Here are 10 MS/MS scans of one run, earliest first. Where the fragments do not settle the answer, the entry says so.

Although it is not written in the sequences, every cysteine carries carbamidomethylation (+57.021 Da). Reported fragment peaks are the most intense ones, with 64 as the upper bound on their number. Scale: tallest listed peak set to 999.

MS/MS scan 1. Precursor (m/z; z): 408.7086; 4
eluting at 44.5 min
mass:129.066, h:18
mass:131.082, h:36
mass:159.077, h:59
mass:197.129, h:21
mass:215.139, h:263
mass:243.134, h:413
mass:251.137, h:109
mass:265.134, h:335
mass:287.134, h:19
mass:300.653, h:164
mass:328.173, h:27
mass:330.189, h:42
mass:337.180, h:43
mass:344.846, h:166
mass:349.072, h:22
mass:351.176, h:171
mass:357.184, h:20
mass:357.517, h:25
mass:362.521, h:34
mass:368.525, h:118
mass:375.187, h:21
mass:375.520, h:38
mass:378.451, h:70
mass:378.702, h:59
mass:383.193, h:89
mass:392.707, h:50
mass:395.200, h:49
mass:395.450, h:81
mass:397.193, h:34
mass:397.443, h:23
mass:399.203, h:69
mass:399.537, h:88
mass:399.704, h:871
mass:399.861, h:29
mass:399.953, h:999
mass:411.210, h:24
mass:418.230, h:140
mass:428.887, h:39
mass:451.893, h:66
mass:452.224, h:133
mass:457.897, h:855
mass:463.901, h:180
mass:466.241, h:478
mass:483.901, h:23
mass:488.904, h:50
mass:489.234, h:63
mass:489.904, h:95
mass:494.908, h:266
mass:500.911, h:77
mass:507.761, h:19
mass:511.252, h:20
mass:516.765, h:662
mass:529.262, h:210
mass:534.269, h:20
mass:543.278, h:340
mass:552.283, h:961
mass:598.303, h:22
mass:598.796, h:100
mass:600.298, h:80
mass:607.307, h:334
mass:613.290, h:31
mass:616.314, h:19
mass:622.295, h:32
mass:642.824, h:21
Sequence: LESAQATFQTHRDK
Estimated probability: 90%
Alternative assignments: -
PTMs: none | Share of listed intensity explained: 45% | Protein match: Arfaptin-2 (Arfip2, Q8K221) | Residues: 258-271 | Organism: Mus musculus | Observed mass: 1630.805 Da
Fragment matches:
y6^2+ 392.707
y7^2+ 466.241
y8^2+ 516.765
y8^3+ 344.846
y9^2+ 552.283
y9^3+ 368.525
y10^2+ 616.314
y10^3+ 411.210
y12^3+ 463.901
b2 243.134
b5 529.262
b6 600.298
y8-18^2+ 507.761
y9-18^2+ 543.278
y10-18^2+ 607.307
y11-18^2+ 642.824
b4-18 383.193
b5-18 511.252
a2 215.139
internal SA-28 131.082
internal SA 159.077
internal SAQ 287.134

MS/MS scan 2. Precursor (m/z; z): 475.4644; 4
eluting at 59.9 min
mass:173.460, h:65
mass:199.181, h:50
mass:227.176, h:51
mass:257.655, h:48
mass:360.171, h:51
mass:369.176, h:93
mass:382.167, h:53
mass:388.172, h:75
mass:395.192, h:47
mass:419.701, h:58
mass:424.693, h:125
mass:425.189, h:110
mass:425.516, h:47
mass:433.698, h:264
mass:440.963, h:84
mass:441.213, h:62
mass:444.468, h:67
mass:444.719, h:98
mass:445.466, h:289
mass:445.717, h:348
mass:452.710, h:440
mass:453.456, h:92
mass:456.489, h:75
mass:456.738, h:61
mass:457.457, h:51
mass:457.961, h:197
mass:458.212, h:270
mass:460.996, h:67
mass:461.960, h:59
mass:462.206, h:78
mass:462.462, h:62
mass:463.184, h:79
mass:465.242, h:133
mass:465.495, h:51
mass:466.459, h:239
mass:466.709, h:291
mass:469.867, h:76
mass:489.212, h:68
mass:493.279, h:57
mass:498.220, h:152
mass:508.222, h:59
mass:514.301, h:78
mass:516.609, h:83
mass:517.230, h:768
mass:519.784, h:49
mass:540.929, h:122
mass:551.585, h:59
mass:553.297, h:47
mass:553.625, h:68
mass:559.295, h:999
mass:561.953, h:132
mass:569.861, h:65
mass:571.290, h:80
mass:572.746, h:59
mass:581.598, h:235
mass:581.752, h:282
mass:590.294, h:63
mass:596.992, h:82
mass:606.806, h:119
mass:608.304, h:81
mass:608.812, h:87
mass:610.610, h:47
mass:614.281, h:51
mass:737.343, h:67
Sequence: EHLLDEEEDEEEARR
Estimated probability: 90%
Alternative assignments: -
PTMs: none | Share of listed intensity explained: 33% | Protein match: WD repeat-containing protein 7 (Wdr7, Q920I9) | Residues: 756-770 | Organism: Mus musculus | Observed mass: 1897.828 Da
Fragment matches:
y6^2+ 395.192
y7^2+ 452.710
y8^2+ 517.230
y9^2+ 581.752
y9^3+ 388.172
b4 493.279
b5 608.304
b6 737.343
b6^2+ 369.176
b7^2+ 433.698
b8^2+ 498.220
y8-18^2+ 508.222
y9-18^2+ 572.746
b5-18 590.294
b6-18^2+ 360.171
b7-18^2+ 424.693
b8-18^2+ 489.212

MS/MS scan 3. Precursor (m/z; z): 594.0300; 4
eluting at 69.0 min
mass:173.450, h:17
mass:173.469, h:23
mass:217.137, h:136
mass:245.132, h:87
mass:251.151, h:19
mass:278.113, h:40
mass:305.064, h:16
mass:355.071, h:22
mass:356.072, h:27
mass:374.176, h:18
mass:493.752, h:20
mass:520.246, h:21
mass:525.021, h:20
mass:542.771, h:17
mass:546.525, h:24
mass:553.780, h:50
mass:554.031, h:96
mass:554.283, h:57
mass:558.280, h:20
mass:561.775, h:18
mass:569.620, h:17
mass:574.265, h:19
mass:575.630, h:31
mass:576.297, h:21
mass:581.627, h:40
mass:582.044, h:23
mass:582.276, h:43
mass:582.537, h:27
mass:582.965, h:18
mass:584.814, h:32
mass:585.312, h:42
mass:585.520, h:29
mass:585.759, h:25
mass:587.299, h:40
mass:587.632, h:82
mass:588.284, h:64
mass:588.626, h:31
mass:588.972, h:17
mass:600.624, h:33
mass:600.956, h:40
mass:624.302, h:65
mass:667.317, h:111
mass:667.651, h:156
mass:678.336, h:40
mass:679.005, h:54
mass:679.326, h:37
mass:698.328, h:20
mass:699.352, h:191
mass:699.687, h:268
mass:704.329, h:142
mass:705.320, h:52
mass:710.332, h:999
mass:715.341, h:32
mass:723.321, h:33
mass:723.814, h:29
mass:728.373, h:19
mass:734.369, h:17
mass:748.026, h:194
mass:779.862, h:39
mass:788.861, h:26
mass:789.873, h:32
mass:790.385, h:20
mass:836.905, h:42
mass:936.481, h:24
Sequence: MIEEAGAIISTRHCNSQNGER
Estimated probability: 90%
Alternative assignments: -
PTMs: only the fixed ones | Share of listed intensity explained: 48% | Protein match: Cytosolic acyl coenzyme A thioester hydrolase (Acot7, Q91V12) | Residues: 80-100 | Organism: Mus musculus | Observed mass: 2372.091 Da
Fragment matches:
y12^2+ 723.321
y13^2+ 779.862
y13^3+ 520.246
y16^3+ 600.624
y17^3+ 624.302
y18^3+ 667.317
y19^3+ 710.332
y20^3+ 748.026
b2 245.132
b3 374.176
a2 217.137
y16^3+ 13C 600.956
y18^3+ 13C 667.651

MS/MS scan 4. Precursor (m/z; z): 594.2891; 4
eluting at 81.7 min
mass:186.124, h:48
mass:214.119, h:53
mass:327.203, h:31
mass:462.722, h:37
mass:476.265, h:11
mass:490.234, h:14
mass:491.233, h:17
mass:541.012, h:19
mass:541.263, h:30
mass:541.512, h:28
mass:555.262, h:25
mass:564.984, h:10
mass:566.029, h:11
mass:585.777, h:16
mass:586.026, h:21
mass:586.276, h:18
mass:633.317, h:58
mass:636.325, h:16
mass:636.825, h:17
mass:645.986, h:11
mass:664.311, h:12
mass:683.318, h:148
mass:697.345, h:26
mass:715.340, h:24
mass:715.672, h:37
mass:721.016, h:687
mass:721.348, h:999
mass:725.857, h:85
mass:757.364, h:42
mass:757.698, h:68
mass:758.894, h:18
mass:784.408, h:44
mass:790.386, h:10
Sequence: NVLGHM(ox)QQGGAPSPFDRNFGTK
Estimated probability: 90%
Alternative assignments: -
PTMs: oxidation on M6 | Share of listed intensity explained: 86% | Protein match: ATP-dependent 6-phosphofructokinase, platelet type (Pfkp, Q9WUA3) | Residues: 666-687 | Organism: Mus musculus | Observed mass: 2373.127 Da
Fragment matches:
y11^2+ 633.317
y13^2+ 697.345
y14^2+ 725.857
y18^3+ 664.311
y19^3+ 683.318
y20^3+ 721.016
y20^4+ 541.012
b2 214.119
b3 327.203
b8^2+ 462.722
b9^2+ 491.233
b11^2+ 555.262
a2 186.124
y20^4+ 13C 541.263
y20^4+ 13C2 541.512
y20^3+ 13C 721.348

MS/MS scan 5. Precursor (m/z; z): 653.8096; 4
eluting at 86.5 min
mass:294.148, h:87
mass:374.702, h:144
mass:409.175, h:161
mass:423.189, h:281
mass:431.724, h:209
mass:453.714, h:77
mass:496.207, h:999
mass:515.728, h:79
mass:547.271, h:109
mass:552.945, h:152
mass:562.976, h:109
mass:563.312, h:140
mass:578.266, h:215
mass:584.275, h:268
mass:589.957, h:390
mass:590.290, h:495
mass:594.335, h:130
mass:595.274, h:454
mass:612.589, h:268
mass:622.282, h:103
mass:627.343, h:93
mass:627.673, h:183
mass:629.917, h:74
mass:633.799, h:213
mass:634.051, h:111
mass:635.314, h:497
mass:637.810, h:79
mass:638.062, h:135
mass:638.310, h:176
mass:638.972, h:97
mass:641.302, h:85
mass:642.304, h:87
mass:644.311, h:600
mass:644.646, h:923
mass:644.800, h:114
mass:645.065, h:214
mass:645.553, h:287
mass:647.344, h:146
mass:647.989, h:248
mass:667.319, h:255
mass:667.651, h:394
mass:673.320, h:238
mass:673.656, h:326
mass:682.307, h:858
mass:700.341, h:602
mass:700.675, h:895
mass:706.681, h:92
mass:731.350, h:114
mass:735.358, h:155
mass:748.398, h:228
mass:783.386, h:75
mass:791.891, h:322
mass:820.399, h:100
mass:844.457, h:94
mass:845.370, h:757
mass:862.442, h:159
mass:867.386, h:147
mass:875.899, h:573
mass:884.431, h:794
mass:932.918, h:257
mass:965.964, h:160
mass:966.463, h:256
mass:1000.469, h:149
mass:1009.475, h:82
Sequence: HPALSEINPNHPFQGQYSVSDM(ox)K
Estimated probability: 99%
Alternative assignments: -
PTMs: oxidation on M22 | Share of listed intensity explained: 66% | Protein match: Late secretory pathway protein AVL9 homolog (Avl9, Q80U56) | Residues: 555-577 | Organism: Mus musculus | Observed mass: 2611.209 Da
Fragment matches:
y2 294.148
y3 409.175
y4 496.207
y5 595.274
y6 682.307
y7 845.370
y7^2+ 423.189
y9^2+ 515.728
y15^2+ 875.899
y16^2+ 932.918
y16^3+ 622.282
b6 635.314
b7 748.398
b7^2+ 374.702
b8 862.442
b8^2+ 431.724
b14^2+ 791.891
b15^2+ 820.399
b15^3+ 547.271
b16^2+ 884.431
b16^3+ 589.957
b17^2+ 965.964
b17^3+ 644.311
b18^2+ 1009.475
b18^3+ 673.320
b20^3+ 735.358
y15-17^2+ 867.386
b18-18^2+ 1000.469
p-64^4+ 637.810
b16^3+ 13C 590.290
p-64^4+ 13C 638.062
p-64^4+ 13C2 638.310
b17^3+ 13C 644.646
b18^3+ 13C 673.656
b17^2+ 13C 966.463

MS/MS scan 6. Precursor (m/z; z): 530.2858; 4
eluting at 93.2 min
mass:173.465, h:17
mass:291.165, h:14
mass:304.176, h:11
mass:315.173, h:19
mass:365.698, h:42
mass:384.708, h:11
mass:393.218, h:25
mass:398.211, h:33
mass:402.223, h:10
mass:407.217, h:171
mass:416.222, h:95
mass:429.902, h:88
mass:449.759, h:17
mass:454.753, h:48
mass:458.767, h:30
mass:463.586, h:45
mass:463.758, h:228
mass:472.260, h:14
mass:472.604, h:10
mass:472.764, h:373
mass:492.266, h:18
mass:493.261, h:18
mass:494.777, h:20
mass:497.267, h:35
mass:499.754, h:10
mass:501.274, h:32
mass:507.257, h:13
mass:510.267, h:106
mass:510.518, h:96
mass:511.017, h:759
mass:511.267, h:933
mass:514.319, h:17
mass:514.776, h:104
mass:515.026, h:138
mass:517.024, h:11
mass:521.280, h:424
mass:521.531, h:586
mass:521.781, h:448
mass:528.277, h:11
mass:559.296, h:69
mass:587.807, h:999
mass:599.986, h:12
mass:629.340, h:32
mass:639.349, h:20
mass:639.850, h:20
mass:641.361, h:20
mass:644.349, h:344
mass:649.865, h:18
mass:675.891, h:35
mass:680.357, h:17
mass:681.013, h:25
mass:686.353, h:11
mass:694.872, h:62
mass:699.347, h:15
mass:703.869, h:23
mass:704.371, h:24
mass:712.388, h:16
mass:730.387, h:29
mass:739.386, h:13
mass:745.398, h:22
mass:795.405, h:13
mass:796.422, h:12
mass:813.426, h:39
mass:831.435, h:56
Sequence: REIEIAEQDM(ox)SALISLRK
Estimated probability: 60%
Alternative assignments: -
Observed mass: 2117.114 Da
Fragment matches:
y11^2+ 639.349
y12^2+ 703.869
y13^2+ 739.386
y13^3+ 493.261
b4 528.277
b5 641.361
y13-18^2+ 730.387
b4-18 510.267
y11^2+ 13C 639.850
y12^2+ 13C 704.371

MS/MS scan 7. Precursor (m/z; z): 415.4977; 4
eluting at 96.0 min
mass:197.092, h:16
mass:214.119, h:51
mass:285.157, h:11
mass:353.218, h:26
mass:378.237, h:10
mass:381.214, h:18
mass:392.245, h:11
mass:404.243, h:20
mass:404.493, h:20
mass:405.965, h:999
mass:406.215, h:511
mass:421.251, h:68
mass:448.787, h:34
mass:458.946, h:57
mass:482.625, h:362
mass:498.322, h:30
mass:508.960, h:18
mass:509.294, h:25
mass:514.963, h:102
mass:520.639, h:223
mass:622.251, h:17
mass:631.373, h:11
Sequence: VNAIEHVIIPRIER
Estimated probability: 99%
Alternative assignments: -
PTMs: none | Share of listed intensity explained: 34% | Protein match: V-type proton ATPase subunit D (Atp6v1d, P57746) | Residues: 169-182 | Organism: Mus musculus | Observed mass: 1657.962 Da
Fragment matches:
y6^2+ 392.245
y7^2+ 448.787
y8^2+ 498.322
y9^3+ 378.237
y10^2+ 631.373
y10^3+ 421.251
y11^3+ 458.946
y12^3+ 482.625
y13^3+ 520.639
b2 214.119
b3 285.157
b2-17 197.092
b4-17 381.214

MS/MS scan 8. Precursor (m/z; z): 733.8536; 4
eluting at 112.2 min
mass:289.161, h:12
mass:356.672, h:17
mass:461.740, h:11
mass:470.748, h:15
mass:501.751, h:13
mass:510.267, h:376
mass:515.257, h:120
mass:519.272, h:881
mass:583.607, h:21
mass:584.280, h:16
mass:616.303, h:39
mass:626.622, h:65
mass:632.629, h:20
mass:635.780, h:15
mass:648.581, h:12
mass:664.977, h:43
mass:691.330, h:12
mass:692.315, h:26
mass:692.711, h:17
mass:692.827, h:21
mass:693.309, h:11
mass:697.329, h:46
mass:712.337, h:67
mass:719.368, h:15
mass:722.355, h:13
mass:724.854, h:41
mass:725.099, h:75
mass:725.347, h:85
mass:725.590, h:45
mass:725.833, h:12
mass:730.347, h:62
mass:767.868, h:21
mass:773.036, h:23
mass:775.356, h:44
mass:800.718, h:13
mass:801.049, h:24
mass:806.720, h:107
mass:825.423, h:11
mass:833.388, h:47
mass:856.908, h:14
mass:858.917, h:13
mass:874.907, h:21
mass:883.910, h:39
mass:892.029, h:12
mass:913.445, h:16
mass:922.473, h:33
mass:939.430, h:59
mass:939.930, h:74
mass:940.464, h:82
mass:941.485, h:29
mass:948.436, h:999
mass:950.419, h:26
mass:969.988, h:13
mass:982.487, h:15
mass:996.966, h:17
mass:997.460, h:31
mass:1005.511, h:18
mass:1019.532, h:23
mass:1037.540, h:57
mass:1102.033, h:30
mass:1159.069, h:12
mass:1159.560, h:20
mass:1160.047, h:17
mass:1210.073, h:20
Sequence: YLRAEPEDHYFLMTEPPLNTPENR
Estimated probability: 90%
Alternative assignments: -
PTMs: none | Share of listed intensity explained: 79% | Protein match: Actin-related protein 3B (Actr3b, Q641P0) | Residues: 100-123 | Organism: Mus musculus | Observed mass: 2931.385 Da
Fragment matches:
y2 289.161
y4 515.257
y5 616.303
y6 730.347
y8^2+ 470.748
y9 1037.540
y9^2+ 519.272
b12^2+ 767.868
b13^2+ 833.388
b14^2+ 883.910
b15^2+ 948.436
b15^3+ 632.629
b16^2+ 996.966
b16^3+ 664.977
b17^3+ 697.329
b18^2+ 1102.033
b19^2+ 1159.069
b19^3+ 773.036
b20^3+ 806.720
y6-18 712.337
y6-18^2+ 356.672
y7-18 825.423
y8-18 922.473
y8-18^2+ 461.740
y9-18 1019.532
y9-18^2+ 510.267
y12-17^2+ 691.330
b14-18^2+ 874.907
b15-18^2+ 939.430
b15-17^2+ 939.930
b16^2+ 13C 997.460

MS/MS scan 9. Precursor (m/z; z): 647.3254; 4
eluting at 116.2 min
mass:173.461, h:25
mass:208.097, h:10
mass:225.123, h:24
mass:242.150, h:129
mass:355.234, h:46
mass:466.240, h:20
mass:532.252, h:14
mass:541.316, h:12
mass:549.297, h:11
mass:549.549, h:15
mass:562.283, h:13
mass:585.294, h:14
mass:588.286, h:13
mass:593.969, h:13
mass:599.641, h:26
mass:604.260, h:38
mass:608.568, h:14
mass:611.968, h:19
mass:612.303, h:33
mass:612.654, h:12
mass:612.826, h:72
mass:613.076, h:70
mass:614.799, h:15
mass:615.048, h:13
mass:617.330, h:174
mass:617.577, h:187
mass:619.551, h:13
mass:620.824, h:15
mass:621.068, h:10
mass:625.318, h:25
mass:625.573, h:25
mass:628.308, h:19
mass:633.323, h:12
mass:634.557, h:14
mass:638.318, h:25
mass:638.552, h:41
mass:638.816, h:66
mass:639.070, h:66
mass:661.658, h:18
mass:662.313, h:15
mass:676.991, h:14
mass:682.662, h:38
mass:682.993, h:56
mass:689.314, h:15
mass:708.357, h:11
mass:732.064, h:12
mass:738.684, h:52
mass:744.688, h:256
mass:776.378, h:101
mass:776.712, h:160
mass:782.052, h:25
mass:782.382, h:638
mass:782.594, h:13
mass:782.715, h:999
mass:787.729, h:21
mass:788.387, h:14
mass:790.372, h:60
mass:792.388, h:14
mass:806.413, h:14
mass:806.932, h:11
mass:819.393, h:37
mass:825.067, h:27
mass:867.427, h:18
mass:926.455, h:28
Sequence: LQIWDTAGQERFHTITTSYYR
Estimated probability: 90%
Alternative assignments: -
PTMs: none | Share of listed intensity explained: 58% | Protein match: Ras-related protein Rab-10 (Rab10, P61027) | Residues: 60-80 | Organism: Mus musculus | Observed mass: 2585.272 Da
Fragment matches:
y6 790.372
y17^3+ 682.662
y18^3+ 744.688
y19^3+ 782.382
y20^3+ 825.067
b2 242.150
b3 355.234
b4 541.316
b15^3+ 599.641
b16^3+ 633.323
y9-18^2+ 562.283
b2-17 225.123
y17^3+ 13C 682.993
y19^3+ 13C 782.715

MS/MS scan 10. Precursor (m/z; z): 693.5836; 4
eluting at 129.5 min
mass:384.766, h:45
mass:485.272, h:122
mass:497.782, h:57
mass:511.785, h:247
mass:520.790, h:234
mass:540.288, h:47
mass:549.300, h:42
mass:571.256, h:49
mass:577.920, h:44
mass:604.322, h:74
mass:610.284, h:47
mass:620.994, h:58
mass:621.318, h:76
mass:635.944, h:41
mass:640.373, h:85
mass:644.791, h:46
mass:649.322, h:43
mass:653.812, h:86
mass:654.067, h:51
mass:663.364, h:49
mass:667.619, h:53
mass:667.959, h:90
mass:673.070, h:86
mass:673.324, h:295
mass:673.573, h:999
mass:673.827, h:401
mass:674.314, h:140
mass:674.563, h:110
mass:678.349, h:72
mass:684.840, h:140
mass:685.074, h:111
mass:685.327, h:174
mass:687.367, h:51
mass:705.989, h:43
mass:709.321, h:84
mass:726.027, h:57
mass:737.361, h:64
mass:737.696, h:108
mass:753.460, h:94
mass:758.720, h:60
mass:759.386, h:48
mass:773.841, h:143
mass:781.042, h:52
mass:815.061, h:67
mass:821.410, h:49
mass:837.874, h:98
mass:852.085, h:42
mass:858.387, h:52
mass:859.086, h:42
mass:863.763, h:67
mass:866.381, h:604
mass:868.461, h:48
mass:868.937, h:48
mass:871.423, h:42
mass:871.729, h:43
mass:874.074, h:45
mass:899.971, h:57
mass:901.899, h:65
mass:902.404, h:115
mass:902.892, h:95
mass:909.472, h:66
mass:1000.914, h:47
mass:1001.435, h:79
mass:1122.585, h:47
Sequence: AARLDILDTAGQEEFGAMREQYMR
Estimated probability: 90%
Alternative assignments: -
PTMs: none | Share of listed intensity explained: 31% | Protein match: Ras-related protein R-Ras2 (Rras2, P62071) | Residues: 61-84 | Organism: Mus musculus | Observed mass: 2770.305 Da
Fragment matches:
y11^2+ 709.321
y12^2+ 773.841
y13^2+ 837.874
y14^2+ 866.381
y14^3+ 577.920
y15^2+ 901.899
b6 640.373
b7 753.460
b9^2+ 485.272
b10^2+ 520.790
b11^2+ 549.300
b10-18^2+ 511.785
b12-18^2+ 604.322
b17-17^2+ 871.423
y15^2+ 13C 902.404

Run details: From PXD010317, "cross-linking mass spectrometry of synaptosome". Source organism: Mus musculus. Cross-linking mass spectrometry with the MS-cleavable cross-linker DSSO was used to map protein-protein interactions and complex architecture in synaptosome and microsome fractions from mouse hippocampus and cerebellum. Each preparation was fractionated by strong cation exchange and the later, higher-charged fractions were analysed by LC-MS. The sample: run type: fraction series; strain: C57BL/6; material: hippocampus; extract: synaptosome fraction; treatment: DSSO cross-linking; fraction: SCX fraction 19. The digesting enzyme was trypsin. For these measurements the instrument was LTQ Orbitrap Elite and fragmentation was done by CID.